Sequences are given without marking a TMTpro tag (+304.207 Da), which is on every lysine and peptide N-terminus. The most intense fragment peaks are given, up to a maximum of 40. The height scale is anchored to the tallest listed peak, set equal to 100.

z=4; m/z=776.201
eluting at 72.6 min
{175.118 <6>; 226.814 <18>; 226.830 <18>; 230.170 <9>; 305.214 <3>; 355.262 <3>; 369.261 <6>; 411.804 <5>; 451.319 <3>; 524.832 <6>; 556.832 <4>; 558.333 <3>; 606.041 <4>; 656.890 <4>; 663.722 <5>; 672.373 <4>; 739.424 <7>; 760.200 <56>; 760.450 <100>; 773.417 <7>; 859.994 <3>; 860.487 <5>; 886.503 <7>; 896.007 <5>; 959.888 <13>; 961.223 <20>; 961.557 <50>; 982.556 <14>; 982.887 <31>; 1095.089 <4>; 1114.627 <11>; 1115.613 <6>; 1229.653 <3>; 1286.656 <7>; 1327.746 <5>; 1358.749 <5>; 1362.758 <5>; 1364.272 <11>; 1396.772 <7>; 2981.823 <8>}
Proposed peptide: KLM[Oxidation]DSIAKGDEVLTNGGLVGR
Estimated confidence: 0.99
Lower-ranked matches: none
Mods: oxidation on M3; Bond coverage: 12 of 20; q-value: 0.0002; Observed mass: 3100.775 Da
Matched peaks:
175.118: y1
558.333: y6
672.373: y7
773.417: y8
886.503: y9
1114.627: y11
1229.653: y12
1286.656: y13
859.994: y14++
369.261: b1++
556.832: b4++
656.890: b6++
606.041: b8+++
739.424: b12+++
760.200: p-CH4SO++++
305.214: intact tag
760.450: p-CH4SO++++ isotope

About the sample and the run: Digested with trypsin. Acquired on Orbitrap Fusion Lumos.